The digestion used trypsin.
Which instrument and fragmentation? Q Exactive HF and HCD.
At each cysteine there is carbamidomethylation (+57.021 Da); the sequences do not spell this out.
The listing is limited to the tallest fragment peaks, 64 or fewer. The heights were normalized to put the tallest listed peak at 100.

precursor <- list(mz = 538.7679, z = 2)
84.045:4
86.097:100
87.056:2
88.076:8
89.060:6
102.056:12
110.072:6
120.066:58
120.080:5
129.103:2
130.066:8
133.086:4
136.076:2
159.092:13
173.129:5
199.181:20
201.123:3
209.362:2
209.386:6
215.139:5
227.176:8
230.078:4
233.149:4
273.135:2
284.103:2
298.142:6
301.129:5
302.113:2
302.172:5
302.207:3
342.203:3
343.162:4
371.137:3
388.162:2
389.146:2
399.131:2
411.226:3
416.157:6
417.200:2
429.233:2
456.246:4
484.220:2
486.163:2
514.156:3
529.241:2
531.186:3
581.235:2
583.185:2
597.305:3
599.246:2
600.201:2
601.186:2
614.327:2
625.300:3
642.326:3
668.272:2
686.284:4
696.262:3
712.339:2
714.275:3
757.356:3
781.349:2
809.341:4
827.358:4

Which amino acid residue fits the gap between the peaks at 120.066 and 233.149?
Gap 113.083: leucine or isoleucine (L/I), residue mass 113.084.

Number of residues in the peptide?
9 residues in total.

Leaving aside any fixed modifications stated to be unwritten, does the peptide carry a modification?
No, nothing to report.

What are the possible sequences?
LLDNWDSLT
Chance of being right: 99%
Also possible: none

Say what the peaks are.
120.07 y1 | 233.15 y2 | 227.18 b2 | 342.20 b3 | 456.25 b4 | 642.33 b5 | 757.36 b6 | 102.06 y1-H2O | 215.14 y2-H2O | 302.17 y3-H2O | 417.20 y4-H2O | 625.30 b5-NH3 | 827.36 b7-NH3 | 199.18 a2 | 614.33 a5 | 173.13 internal-SL-CO | 201.12 internal-SL | 230.08 internal-DN | 273.14 internal-NW-CO | 301.13 internal-NW | 302.11 internal-WD | 343.16 internal-LDN | 371.14 internal-WDS-H2O | 389.15 internal-WDS | 416.16 internal-DNW | 529.24 internal-LDNW | 531.19 internal-DNWD | 86.10 immonium L/I | 87.06 immonium N | 159.09 immonium W